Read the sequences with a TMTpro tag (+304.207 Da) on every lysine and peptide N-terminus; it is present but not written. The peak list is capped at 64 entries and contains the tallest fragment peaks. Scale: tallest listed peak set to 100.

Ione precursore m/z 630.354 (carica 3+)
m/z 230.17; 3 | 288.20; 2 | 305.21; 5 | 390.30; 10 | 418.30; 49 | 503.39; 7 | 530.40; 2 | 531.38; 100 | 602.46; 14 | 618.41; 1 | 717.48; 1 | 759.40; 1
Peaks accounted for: 288.20 [y2]; 305.21 [tag ion]; 618.41 [b3]; 717.48 [b4]; 759.40 [y6]
First choice: VTLVFEHIDQDLR
Chance of being right: 0.90
Modified residues: only the fixed ones
Intensity explained: 5%
Bond coverage: 4 of 12
Protein match: Cyclin-dependent kinase 4 (Cdk4, P30285)
Protein positions: 89-101
Order not shown by the fragments: V1-L3, F5-H7, I8-D11, L12-R13

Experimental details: Sample organism: Mus musculus. Sample details: strain: C57BL/6J; genotype: wild type; mixed in run: ages 6, 15, 24 and 30 months. Protein cleavage by trypsin. Mass spectrometer: Orbitrap Fusion Lumos.